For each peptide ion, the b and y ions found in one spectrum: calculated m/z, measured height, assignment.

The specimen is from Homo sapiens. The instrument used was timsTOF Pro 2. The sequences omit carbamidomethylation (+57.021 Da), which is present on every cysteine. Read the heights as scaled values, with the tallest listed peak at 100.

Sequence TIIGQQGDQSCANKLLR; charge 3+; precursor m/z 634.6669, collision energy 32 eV
215.139 100 b(2)
288.203 73 y(2)
328.223 19 b(3)
401.287 62 y(3)
481.266 12 y(8)(2+)
602.809 31 y(10)(2+)
631.320 39 y(11)(2+)
641.362 34 b(6)
643.425 14 y(5)
695.349 14 y(12)(2+)
698.383 29 b(7)
714.462 34 y(6)
751.357 16 b(14)(2+)
759.378 69 y(13)(2+)
787.889 64 y(14)(2+)
844.431 67 y(15)(2+)
874.493 26 y(7)
900.973 67 y(16)(2+)
961.525 35 y(8)
1089.583 34 y(9)
1261.632 14 y(11)

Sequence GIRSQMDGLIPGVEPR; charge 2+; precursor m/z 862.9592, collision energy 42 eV
272.172 59 y(2)
327.214 100 b(3)
542.305 91 b(5)
654.357 44 y(6)
767.441 45 y(7)
788.372 40 b(7)
937.547 12 y(9)
958.477 13 b(9)
1052.573 28 y(10)
1071.562 46 b(10)
1168.614 61 b(11)
1183.614 13 y(11)
1324.704 25 b(13)
1398.705 29 y(13)
1453.747 56 b(14)

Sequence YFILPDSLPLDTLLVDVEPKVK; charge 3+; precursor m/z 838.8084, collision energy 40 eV
311.139 100 b(2)
374.276 64 y(3)
424.223 46 b(3)
471.329 23 y(4)
537.307 10 b(4)
600.372 26 y(5)
620.879 50 y(11)(2+)
634.360 43 b(5)
699.440 10 y(6)
783.461 57 y(14)(2+)
814.467 76 y(7)
836.419 20 b(7)
883.519 10 y(16)(2+)
913.535 59 y(8)
941.033 79 y(17)(2+)
949.503 34 b(8)
989.559 67 y(18)(2+)
1026.619 26 y(9)
1046.101 45 y(19)(2+)
1102.643 61 y(20)(2+)
1139.703 10 y(10)
1240.751 28 y(11)
1355.778 10 y(12)
1488.798 22 b(13)
1565.915 11 y(14)

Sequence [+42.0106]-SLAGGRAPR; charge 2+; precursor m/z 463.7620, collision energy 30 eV
272.172 14 y(2)
314.171 36 b(3)
343.209 36 y(3)
428.214 53 b(5)
556.331 71 y(5)
584.315 100 b(6)
613.353 16 y(6)
655.352 63 b(7)
684.390 60 y(7)
752.405 63 b(8)

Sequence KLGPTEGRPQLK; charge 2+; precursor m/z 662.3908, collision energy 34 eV
485.308 15 y(4)
698.431 28 y(6)
1025.574 38 y(9)
1082.595 100 y(10)
1195.679 38 y(11)

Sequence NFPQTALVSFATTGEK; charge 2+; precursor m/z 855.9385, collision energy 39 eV
588.278 14 b(5)
939.478 100 y(9)
1224.647 43 y(12)
1352.706 33 y(13)
1449.758 37 y(14)

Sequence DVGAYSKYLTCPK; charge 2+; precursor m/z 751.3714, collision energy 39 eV
272.124 63 b(3)
343.161 25 b(4)
404.196 30 y(3)
505.244 61 y(4)
506.225 27 b(5)
593.257 79 b(6)
618.328 29 y(5)
721.352 48 b(7)
781.391 34 y(6)
884.415 27 b(8)
909.486 47 y(7)
996.518 42 y(8)
997.499 100 b(9)
1098.547 51 b(10)
1159.582 38 y(9)
1230.619 28 y(10)
1258.577 27 b(11)
1287.640 40 y(11)

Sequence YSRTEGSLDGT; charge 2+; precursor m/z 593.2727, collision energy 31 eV
405.198 38 y(4)
407.204 97 b(3)
508.251 17 b(4)
637.294 56 b(5)
694.315 17 b(6)
781.348 100 b(7)
894.432 41 b(8)
1009.458 72 b(9)
1022.475 42 y(10)
1066.480 56 b(10)

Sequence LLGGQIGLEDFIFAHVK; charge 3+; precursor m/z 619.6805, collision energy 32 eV
383.240 67 y(3)
601.346 58 y(5)
639.382 61 b(7)
1105.568 100 y(9)
1275.673 61 y(11)

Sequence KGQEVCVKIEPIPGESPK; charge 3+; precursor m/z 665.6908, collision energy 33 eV
307.661 60 y(6)(2+)
412.729 100 y(8)(2+)
443.225 33 b(4)
517.262 13 y(5)
521.789 45 b(9)(2+)
542.293 31 b(5)
586.311 94 b(10)(2+)
614.314 55 y(6)
634.837 97 b(11)(2+)
702.324 13 b(6)
727.390 50 y(13)(2+)
727.398 47 y(7)
801.392 29 b(7)
824.451 31 y(8)
876.453 46 b(16)(2+)
929.487 13 b(8)
933.985 55 y(17)(2+)
953.494 58 y(9)
1066.578 14 y(10)
1194.673 13 y(11)

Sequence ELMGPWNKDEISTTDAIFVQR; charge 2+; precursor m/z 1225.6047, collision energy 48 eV
549.314 89 y(4)
733.436 57 y(6)
956.466 100 b(8)
1050.558 45 y(9)
1137.590 70 y(10)
1494.743 47 y(13)

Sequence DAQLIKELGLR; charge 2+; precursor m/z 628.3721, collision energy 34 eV
315.130 100 b(3)
428.214 46 b(4)
458.309 78 y(4)
587.351 42 y(5)
715.446 73 y(6)
828.530 70 y(7)
941.614 84 y(8)

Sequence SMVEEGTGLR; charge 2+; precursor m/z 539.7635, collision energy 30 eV
219.080 73 b(2)
318.148 56 b(3)
345.224 24 y(3)
446.272 30 y(4)
447.191 18 b(4)
503.294 57 y(5)
576.233 27 b(5)
632.336 100 y(6)
761.379 44 y(7)
860.447 67 y(8)

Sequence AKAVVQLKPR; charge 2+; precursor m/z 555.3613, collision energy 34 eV
271.176 46 b(3)
370.245 20 b(4)
400.267 62 y(3)
513.351 100 y(4)
641.409 46 y(5)
740.478 45 y(6)
910.583 39 y(8)